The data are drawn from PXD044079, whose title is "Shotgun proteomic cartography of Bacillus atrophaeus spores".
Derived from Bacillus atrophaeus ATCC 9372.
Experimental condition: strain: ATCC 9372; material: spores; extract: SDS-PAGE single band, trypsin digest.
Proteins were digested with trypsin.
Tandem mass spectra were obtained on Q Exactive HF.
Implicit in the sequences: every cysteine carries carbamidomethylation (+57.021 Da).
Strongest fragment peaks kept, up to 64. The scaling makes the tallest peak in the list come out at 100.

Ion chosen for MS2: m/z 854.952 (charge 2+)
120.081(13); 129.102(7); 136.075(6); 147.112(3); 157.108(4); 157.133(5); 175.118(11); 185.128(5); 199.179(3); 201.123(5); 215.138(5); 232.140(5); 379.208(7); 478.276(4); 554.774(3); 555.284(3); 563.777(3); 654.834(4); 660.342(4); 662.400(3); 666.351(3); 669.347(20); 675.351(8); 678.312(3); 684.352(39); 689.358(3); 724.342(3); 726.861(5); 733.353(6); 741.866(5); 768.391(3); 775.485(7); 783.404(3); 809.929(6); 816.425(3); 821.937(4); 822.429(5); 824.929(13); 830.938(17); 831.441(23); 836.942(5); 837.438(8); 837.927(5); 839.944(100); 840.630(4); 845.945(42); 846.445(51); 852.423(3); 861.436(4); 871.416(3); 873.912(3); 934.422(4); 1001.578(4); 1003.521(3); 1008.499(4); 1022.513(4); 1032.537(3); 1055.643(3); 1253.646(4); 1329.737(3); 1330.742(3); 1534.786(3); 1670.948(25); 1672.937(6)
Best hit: LLDIQSPELAIVFGR plus a calcium ion in place of two protons (+37.947 Da), site not determined
P(correct): 0.70
Other possibilities: none
Observed mass: 1707.889 Da
Fragment ions: 120.081 is imm F, 157.108 is y1-H2O, 175.118 is y1, 199.179 is a2, 232.140 is y2, 379.208 is y3, 478.276 is y4, 662.400 is y6, 733.353 is y13-NH3²⁺, 741.866 is y13²⁺, 775.485 is y7, 845.945 is precursor-H2O²⁺, 846.445 is precursor-NH3²⁺, 934.422 is b8, 1001.578 is y9, 1329.737 is y12, 1330.742 is y12 13C, 1534.786 is b14